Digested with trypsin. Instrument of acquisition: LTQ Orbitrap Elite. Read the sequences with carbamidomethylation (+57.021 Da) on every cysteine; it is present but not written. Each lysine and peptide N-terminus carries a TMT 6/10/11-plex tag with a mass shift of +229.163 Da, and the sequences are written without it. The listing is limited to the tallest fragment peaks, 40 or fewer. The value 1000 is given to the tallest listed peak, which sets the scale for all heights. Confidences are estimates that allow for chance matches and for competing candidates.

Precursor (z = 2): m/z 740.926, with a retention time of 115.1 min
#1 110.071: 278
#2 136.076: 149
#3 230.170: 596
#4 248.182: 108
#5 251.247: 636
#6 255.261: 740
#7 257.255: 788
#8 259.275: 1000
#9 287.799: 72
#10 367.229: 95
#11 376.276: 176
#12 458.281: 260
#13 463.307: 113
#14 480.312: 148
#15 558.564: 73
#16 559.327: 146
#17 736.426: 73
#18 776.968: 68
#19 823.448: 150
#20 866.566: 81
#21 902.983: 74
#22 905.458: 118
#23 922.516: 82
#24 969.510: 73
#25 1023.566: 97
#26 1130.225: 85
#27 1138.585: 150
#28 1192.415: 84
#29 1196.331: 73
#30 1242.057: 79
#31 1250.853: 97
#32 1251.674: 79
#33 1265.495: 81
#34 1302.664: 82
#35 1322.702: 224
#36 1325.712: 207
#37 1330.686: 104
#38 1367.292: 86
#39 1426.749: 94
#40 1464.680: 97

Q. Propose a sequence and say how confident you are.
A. IDTVSCLSK
Confidence: 99%

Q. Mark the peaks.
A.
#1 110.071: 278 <n/a>
#2 136.076: 149 <n/a>
#3 230.170: 596 <cleaved tag>
#4 248.182: 108 <n/a>
#5 251.247: 636 <n/a>
#6 255.261: 740 <n/a>
#7 257.255: 788 <n/a>
#8 259.275: 1000 <n/a>
#9 287.799: 72 <n/a>
#10 367.229: 95 <n/a>
#11 376.276: 176 <y1>
#12 458.281: 260 <b2>
#13 463.307: 113 <y2>
#14 480.312: 148 <n/a>
#15 558.564: 73 <n/a>
#16 559.327: 146 <b3>
#17 736.426: 73 <y4>
#18 776.968: 68 <n/a>
#19 823.448: 150 <y5>
#20 866.566: 81 <n/a>
#21 902.983: 74 <n/a>
#22 905.458: 118 <b6>
#23 922.516: 82 <y6>
#24 969.510: 73 <n/a>
#25 1023.566: 97 <y7>
#26 1130.225: 85 <n/a>
#27 1138.585: 150 <y8>
#28 1192.415: 84 <n/a>
#29 1196.331: 73 <n/a>
#30 1242.057: 79 <n/a>
#31 1250.853: 97 <n/a>
#32 1251.674: 79 <n/a>
#33 1265.495: 81 <n/a>
#34 1302.664: 82 <n/a>
#35 1322.702: 224 <n/a>
#36 1325.712: 207 <n/a>
#37 1330.686: 104 <n/a>
#38 1367.292: 86 <n/a>
#39 1426.749: 94 <n/a>
#40 1464.680: 97 <n/a>

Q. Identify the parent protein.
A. Amine sulfotransferase (MGAL_10B017526, A0A8B6EVB8), residues 222 to 230.

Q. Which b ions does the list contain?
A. b2, b3 and b6.

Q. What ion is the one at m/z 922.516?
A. Identity of m/z 922.516: y6 - the last 6 residues (VSCLSK), charge 1+.